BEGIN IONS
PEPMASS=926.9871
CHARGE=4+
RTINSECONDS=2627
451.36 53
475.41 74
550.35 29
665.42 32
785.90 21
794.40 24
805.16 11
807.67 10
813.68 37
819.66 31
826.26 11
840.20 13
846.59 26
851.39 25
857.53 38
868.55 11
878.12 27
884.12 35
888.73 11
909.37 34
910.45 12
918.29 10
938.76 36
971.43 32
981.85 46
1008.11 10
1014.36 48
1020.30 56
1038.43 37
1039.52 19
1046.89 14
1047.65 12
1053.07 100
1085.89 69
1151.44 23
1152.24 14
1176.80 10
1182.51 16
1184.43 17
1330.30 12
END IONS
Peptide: (+304.21)-K(+304.21)PDGVK(+304.21)ES(+79.97)TESSNTTIEDEDVK(+304.21) (low); else (+304.21)-K(+304.21)PDGVK(+304.21)ESTES(+79.97)SNTTIEDEDVK(+304.21) (very low); else (+304.21)-K(+304.21)PDGVK(+304.21)ESTESS(+79.97)NTTIEDEDVK(+304.21) (very low); else (+304.21)-K(+304.21)PDGVK(+304.21)EST(+79.97)ESSNTTIEDEDVK(+304.21) (very low)
The peaks do not settle the modification site.
Precursor neutral mass: 3703.919 Da
Annotation for the leading candidate: [(451.36, "y1 +K(+304.21)"), (550.35, "y2 +V"), (665.42, "y3 +D"), (794.40, "y4 +E"), (909.37, "y5 +D"), (1038.43, "y6 +E"), (1151.44, "y7 +I"), (1020.30, "y15^2"), (475.41, "b3^2 +(+304.21)-K(+304.21)PD"), (1176.80, "b13^2"), (1014.36, "b19^3"), (1085.89, "b21^3 +DV"), (868.55, "b8-H3PO4^2"), (785.90, "b14-H3PO4^3"), (819.66, "b15-H3PO4^3"), (938.76, "b18-H3PO4^3"), (971.43, "b18^3 or y15-H3PO4^2"), (910.45, "y5 isotope"), (1039.52, "y6 isotope")]

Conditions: The sample analysed here came from Mus musculus. The study asks which genetic factors drive protein phosphorylation across genetically diverse mice. Heart, kidney and liver from one male and one female mouse of each of 58 Collaborative Cross strains were profiled for proteins, phosphopeptides and transcripts. Phosphorylation QTL were mapped and mediation analysis identified kinases and other regulators. Each run is a TMT multiplex of many mice. Sample details: strain: Collaborative Cross strains (mixed in multiplex); material: kidney; treatment: fasted 6 hours; extract: Fe-NTA phosphopeptide enrichment; multiplexed samples: male and female mice of 58 Collaborative Cross strains plus pooled reference. Enzyme: trypsin. Fragmented using CID. Fragment tolerance: 0.5 m/z.